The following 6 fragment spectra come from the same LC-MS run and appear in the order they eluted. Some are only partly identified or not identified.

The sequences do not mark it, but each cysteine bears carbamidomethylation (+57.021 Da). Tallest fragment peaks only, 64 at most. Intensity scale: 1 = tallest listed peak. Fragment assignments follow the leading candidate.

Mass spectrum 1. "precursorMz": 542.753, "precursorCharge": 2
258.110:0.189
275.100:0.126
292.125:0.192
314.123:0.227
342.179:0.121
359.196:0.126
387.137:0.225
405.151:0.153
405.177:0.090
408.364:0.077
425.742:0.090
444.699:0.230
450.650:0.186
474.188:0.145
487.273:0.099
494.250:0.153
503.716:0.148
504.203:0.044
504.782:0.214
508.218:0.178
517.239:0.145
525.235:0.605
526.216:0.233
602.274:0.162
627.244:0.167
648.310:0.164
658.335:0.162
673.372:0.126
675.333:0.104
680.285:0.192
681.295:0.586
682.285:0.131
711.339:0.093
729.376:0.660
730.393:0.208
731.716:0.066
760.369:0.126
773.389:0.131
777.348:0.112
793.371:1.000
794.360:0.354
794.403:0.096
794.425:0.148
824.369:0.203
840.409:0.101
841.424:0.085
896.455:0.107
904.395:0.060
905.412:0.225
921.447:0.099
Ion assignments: 680.285 -> y5, 793.371 -> y6 +L, 921.447 -> y7 +Q, 292.125 -> b2 +YQ, 405.177 -> y3-H2O, 729.376 -> y6-CH4SO, 904.395 -> y7-NH3, 275.100 -> b2-NH3, 517.239 -> b4-NH3
Ranked matches:
1. YQLEQM(ox)EK (confidence 0.90)

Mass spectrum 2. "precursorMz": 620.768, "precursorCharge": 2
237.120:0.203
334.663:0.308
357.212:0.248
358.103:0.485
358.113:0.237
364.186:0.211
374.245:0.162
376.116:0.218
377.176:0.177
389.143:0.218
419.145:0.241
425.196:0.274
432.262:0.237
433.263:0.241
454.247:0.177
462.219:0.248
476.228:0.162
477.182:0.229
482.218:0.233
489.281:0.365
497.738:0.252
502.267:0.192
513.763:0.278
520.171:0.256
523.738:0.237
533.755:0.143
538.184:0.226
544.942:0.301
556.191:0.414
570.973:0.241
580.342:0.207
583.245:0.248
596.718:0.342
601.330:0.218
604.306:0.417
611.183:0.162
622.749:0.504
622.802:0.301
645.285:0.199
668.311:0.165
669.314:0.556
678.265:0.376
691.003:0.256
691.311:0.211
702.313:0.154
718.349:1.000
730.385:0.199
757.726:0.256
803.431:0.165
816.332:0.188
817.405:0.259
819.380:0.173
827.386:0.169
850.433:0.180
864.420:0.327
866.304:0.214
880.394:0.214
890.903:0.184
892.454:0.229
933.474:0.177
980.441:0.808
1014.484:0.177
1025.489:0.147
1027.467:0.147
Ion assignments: 432.262 -> y4, 489.281 -> y5 +G, 604.306 -> y6 +D, 718.349 -> y7 +N, 980.441 -> y9 +DF, 376.116 -> b3 +EMD, 482.218 -> y9-NH3++, 358.103 -> b3-H2O
Ranked matches:
1. EMDFNDGSAVR (confidence 0.99)

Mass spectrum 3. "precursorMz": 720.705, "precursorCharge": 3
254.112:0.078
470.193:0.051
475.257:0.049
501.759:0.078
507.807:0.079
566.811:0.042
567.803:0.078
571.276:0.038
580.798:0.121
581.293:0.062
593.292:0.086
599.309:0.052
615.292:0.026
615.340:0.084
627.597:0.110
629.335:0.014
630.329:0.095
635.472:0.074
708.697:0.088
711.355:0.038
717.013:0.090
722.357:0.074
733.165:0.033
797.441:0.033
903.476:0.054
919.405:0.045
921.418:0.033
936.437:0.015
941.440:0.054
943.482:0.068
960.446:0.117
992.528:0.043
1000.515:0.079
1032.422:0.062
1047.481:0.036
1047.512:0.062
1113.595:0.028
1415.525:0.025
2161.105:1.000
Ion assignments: 475.257 -> y4, 903.476 -> y8, 1000.515 -> y9 +P, 1113.595 -> y10 +I, 919.405 -> b7, 1047.512 -> b8 +K, 580.798 -> b9++ +I, 629.335 -> b10++ +P
Ranked matches:
1. RCNLM(ox)LDKIPTVPMAQEK (confidence 0.90)
Taxon: Flavobacterium johnsoniae

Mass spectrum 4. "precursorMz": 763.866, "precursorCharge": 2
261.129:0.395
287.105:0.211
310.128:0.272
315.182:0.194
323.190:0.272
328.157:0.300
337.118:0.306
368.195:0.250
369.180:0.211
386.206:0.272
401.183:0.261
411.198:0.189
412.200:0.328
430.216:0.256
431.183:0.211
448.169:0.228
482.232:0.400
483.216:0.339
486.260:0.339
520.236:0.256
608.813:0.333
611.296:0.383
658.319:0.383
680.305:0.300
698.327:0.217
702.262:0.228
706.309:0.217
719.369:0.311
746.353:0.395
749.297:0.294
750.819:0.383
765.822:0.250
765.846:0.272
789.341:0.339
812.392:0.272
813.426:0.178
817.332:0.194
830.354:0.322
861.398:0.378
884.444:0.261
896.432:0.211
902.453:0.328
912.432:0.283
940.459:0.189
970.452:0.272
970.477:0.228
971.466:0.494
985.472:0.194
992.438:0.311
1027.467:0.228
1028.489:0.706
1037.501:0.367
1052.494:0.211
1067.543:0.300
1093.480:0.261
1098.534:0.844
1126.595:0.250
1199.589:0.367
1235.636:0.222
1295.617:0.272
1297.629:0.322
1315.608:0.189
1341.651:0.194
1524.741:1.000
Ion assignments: 812.392 -> y6, 970.452 -> y8 +SA, 1027.467 -> y9 +G, 1098.534 -> y10 +A, 1199.589 -> y11 +T, 328.157 -> b3 +NVN, 830.354 -> b9, 1295.617 -> y12-H2O, 698.327 -> y13-NH3++, 411.198 -> b4-H2O, 482.232 -> b5-H2O, 483.216 -> b5-NH3
Ranked matches:
1. NVNTAGSADFIDFR (confidence 0.90)
Taxon: Flavobacterium johnsoniae

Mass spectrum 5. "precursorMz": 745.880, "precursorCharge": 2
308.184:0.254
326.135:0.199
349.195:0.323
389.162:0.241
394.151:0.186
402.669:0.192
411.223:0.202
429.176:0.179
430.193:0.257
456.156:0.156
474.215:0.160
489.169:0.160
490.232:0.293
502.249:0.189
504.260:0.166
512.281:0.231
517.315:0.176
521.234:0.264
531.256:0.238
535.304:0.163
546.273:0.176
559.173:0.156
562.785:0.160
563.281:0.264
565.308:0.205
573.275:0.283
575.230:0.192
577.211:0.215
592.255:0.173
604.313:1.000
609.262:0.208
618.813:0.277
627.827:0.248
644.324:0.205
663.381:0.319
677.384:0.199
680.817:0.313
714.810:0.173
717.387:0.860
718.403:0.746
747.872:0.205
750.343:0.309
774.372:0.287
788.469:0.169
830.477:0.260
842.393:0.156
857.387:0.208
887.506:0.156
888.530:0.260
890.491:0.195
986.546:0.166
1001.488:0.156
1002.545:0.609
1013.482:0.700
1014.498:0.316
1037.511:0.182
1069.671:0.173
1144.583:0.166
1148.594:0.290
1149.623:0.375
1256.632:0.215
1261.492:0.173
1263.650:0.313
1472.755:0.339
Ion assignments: 604.313 -> y5, 717.387 -> y6 +L, 830.477 -> y7 +I, 887.506 -> y8 +G, 1148.594 -> y10 +FN, 1263.650 -> y11 +D, 490.232 -> b4, 774.372 -> b7 +NGI, 680.817 -> y12-NH3++, 326.135 -> b3-NH3, 430.193 -> internal-TVND
Ranked matches:
1. INDFNGILTVNDR (confidence 0.99)
Taxon: Flavobacterium johnsoniae

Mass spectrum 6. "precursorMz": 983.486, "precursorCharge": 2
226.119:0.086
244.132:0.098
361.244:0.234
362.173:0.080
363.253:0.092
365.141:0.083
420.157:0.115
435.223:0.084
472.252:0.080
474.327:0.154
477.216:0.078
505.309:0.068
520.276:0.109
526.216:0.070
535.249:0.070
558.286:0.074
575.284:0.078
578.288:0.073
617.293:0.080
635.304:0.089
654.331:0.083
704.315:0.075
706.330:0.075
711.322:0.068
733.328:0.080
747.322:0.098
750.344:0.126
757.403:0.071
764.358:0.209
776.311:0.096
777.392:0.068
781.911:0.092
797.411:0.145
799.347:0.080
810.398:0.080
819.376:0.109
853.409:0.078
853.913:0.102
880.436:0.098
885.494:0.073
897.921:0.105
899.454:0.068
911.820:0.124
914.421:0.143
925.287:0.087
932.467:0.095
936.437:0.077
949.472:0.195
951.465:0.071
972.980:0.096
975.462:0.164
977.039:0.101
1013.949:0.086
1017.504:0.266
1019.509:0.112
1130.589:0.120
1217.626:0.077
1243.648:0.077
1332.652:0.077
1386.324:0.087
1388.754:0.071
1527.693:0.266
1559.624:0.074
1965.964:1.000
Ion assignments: 361.244 -> y3 +LTK, 474.327 -> y4 +I, 797.411 -> y6 +CY, 1017.504 -> y8 +GY, 1130.589 -> y9 +I, 1217.626 -> y10 +S, 244.132 -> b3 +ATA, 635.304 -> b6 +LDY, 949.472 -> b9 +NSI, 853.409 -> y14-NH3++, 226.119 -> b3-H2O, 617.293 -> b6-H2O, 1965.964 -> p, 853.913 -> y14-NH3++ M+1
Ranked matches:
1. ATALDYNSIGYCYILTK (confidence 0.50)
2. ATALDYNSIGYCYLLTK (confidence 0.50)

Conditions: The material is from Flavobacterium johnsoniae. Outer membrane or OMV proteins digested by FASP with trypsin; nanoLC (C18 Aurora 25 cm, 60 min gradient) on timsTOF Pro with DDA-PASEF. Digestion: trypsin. The data come from timsTOF Pro.